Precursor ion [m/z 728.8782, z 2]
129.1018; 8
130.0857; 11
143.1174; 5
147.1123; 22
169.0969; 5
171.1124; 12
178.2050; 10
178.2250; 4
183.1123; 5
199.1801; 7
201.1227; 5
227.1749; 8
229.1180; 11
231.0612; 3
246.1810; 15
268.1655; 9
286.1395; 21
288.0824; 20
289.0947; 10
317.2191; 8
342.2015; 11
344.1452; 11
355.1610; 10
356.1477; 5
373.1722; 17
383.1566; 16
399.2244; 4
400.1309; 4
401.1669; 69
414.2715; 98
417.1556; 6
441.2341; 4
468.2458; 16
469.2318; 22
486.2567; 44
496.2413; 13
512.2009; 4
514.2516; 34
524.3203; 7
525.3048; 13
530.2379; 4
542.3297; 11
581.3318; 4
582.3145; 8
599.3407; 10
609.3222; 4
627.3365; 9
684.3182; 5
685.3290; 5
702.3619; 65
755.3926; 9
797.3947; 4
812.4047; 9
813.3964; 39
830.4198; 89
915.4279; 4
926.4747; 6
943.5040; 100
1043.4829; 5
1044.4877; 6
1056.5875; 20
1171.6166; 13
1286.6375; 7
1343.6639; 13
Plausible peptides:
- LGDDLLQC[Carbamidomethyl]QPAVK: 99%
Chemical formula: C62H105N17O21S; Mass error: +1.8 ppm; Matched intensity: 88%; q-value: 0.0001; Protein match: Vitamin K-dependent protein C (PROC, A0A1D5QSH6); Residues: 189-201; Protein's organism: Macaca mulatta; Measured neutral mass: 1455.742 Da
Annotated peaks: 943.5040 (y8); 414.2715 (y4); 830.4198 (y7); 401.1669 (b4); 702.3619 (y6); 486.2567 (a5); 813.3964 (y7-NH3); 514.2516 (b5); 147.1123 (y1); 286.1395 (b3); 1056.5875 (y9); 288.0824 (GDD internal); 373.1722 (a4); 383.1566 (b4-H2O); 246.1810 (y2); 496.2413 (b5-H2O); 525.3048 (y5-NH3); 1171.6166 (y10); 1343.6639 (y12); 171.1124 (b2); 542.3297 (y5); 130.0857 (y1-NH3); 342.2015 (DLL internal); 229.1180 (DL internal); 344.1452 (DDL internal); 289.0947 (QC[Carbamidomethyl] internal); 599.3407 (a6); 268.1655 (PAV internal); 755.3926 (b7); 627.3365 (b6); 129.1018 (y1-H2O); 227.1749 (LL internal); 317.2191 (y3); 199.1801 (LL-CO internal); 1286.6375 (y11); 1044.4877 (b9 M+1); 417.1556 (QC[Carbamidomethyl]Q internal); 926.4747 (y8-NH3); 143.1174 (a2); 169.0969 (PA internal); 1043.4829 (b9); 685.3290 (y6-NH3); 201.1227 (DL-CO internal); 915.4279 (b8); 530.2379 (LQC[Carbamidomethyl]Q internal); 609.3222 (b6-H2O); 231.0612 (DD internal)

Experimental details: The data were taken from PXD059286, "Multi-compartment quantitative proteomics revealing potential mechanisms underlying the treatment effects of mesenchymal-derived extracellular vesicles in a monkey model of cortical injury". Species: Macaca mulatta. Experimental condition: material: depleted plasma; health: cortical injury of primary motor cortex; time: 14 days after injury (before second infusion). Enzyme used for proteolysis: trypsin. The measurements used Orbitrap Fusion Lumos as the mass spectrometer and HCD for fragmentation.